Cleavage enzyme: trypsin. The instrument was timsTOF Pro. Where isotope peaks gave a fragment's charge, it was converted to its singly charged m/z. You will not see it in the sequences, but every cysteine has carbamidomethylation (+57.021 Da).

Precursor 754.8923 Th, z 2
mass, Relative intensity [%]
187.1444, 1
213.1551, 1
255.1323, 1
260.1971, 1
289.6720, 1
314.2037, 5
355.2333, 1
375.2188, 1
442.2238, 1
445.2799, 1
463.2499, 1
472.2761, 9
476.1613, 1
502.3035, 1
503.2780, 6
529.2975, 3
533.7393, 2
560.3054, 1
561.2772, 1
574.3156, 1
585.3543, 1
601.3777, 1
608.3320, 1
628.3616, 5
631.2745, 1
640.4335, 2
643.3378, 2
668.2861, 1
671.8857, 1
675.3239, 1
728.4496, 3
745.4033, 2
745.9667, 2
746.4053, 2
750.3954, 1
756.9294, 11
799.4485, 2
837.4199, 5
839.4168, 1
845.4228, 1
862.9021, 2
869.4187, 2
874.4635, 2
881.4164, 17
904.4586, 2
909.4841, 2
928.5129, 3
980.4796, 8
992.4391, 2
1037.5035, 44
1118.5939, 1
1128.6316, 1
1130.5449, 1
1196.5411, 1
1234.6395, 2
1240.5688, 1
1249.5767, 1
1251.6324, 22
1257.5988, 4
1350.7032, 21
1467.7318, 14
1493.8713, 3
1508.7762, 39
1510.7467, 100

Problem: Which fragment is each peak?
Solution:
mz,ion
1037.5035,y10
1508.7762,parent
1251.6324,y11
1350.7032,y12
881.4164,y8
472.2761,b4
980.4796,y9
503.2780,y5
628.3616,b6
529.2975,b5
1249.5767,b12
574.3156,y6
260.1971,y2
375.2188,y3

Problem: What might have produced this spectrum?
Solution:
  SAVK(hib)GVFCAGADLK | fairly confident

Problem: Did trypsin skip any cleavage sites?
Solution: Zero missed sites.